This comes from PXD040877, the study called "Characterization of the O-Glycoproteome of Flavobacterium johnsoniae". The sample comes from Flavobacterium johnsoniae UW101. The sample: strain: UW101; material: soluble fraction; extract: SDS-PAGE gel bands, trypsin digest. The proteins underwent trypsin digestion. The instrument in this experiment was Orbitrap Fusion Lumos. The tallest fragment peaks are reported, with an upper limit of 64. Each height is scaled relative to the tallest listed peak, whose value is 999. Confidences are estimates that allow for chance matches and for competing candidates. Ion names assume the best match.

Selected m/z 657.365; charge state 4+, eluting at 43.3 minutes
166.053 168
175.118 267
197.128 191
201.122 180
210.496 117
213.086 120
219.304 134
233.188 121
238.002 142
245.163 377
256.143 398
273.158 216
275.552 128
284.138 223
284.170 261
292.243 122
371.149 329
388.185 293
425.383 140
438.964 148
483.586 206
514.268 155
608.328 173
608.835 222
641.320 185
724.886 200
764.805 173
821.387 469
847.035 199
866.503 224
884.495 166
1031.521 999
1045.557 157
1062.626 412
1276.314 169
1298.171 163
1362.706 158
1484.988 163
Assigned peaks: 284.170 -> y2 +HK | 866.503 -> y7 | 1062.626 -> y9 +PV | 273.158 -> b2 +(+26.02)-VF | 388.185 -> b3 +D | 884.495 -> b7 | 608.328 -> b10^2 +PPH | 245.163 -> a2 | 608.835 -> b10^2 iso1
Leading candidate: (+26.02)-VFDINIRPPHYSVPVINELLHK, 0.35